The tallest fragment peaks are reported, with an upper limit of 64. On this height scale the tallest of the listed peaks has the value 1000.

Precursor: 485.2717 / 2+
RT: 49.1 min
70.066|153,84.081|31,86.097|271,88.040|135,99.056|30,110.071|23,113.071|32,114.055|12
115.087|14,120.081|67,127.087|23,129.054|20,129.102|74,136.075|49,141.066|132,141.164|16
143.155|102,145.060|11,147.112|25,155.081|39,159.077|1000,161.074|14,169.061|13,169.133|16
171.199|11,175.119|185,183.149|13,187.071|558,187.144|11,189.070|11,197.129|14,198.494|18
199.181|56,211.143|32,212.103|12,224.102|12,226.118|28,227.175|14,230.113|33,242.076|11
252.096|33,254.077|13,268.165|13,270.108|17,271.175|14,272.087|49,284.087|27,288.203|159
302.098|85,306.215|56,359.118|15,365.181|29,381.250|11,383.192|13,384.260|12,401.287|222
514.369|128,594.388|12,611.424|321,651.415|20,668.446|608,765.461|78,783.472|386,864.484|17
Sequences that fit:
* DADGPLLLR	99%
Calculated monoisotopic mass: 968.5291 Da
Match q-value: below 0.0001
Source protein: Uncharacterized protein (SMACR_05475, A0A8S8ZG56)
Position in protein: 466-474
Taxon: Sordaria macrospora
Stretches of unproven order: D1-A2
Peaks accounted for: 175.119 = y1; 288.203 = y2; 401.287 = y3; 514.369 = y4; 611.424 = y5; 306.215 = y5^2+; 668.446 = y6; 783.472 = y7; 187.071 = b2; 302.098 = b3; 359.118 = b4; 271.175 = y2-17; 384.260 = y3-17; 651.415 = y6-17; 765.461 = y7-18; 169.061 = b2-18; 284.087 = b3-18; 88.040 = a1; 159.077 = a2; 127.087 = int GP-28; 155.081 = int GP; 183.149 = int PL-28; 199.181 = int LL-28; 211.143 = int PL; 227.175 = int LL; 268.165 = int GPL; 270.108 = int DGP; 381.250 = int GPLL; 383.192 = int DGPL; 70.066 = imm. P; 86.097 = imm. L/I

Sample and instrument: Taxonomy: Sordaria macrospora. Digestion protease: trypsin.